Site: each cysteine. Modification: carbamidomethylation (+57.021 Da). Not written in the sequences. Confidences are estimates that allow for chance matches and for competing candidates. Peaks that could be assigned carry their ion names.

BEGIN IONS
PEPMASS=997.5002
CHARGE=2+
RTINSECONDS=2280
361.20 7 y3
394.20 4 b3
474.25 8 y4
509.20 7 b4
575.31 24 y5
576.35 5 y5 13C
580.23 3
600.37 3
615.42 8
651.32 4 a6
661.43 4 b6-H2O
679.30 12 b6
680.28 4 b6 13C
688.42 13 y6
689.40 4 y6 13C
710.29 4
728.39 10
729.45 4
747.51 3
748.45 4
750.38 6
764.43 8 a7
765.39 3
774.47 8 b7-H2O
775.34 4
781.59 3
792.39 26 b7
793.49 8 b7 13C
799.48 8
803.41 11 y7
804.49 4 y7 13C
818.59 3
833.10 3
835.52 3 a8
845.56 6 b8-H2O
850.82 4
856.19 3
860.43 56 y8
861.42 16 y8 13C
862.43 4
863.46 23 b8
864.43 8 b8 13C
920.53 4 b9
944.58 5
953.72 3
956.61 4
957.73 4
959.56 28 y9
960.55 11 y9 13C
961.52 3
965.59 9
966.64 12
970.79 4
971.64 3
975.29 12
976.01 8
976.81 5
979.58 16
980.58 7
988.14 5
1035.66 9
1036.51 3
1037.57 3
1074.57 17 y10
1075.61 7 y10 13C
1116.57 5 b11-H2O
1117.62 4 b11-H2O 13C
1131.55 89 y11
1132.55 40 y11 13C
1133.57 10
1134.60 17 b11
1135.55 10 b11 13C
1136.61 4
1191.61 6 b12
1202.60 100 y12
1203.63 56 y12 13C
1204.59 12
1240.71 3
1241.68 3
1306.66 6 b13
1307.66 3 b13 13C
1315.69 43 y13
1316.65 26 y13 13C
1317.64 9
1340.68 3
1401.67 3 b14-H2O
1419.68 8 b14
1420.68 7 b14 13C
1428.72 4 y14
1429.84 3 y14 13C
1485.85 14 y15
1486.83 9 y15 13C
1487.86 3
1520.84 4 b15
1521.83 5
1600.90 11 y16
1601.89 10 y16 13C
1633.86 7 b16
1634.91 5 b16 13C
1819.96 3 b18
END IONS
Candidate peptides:
  M(ox)FVDGLIAGDVGDITLGER	0.99
Modifications: oxidation on M1; Matched intensity: 77%; Bond coverage: 15 of 18; Organism: Mycobacterium tuberculosis

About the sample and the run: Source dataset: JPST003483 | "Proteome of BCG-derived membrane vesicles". Sample source (organism): Mycobacterium tuberculosis variant bovis BCG. The proteomes of membrane vesicles (extracellular vesicles) from Mycobacterium bovis BCG were compared between two culture conditions: static culture in Sauton's medium, used for vaccine production, and planktonic culture in Mueller-Hinton II broth. Two samples came from each condition. Experimental condition: strain: BCG; material: membrane vesicles; extract: SDS-PAGE in-gel tryptic digest. Enzyme: trypsin. Acquisition instrument: LTQ Orbitrap Velos Pro. Low-resolution MS/MS; allow 0.5 m/z on fragment masses.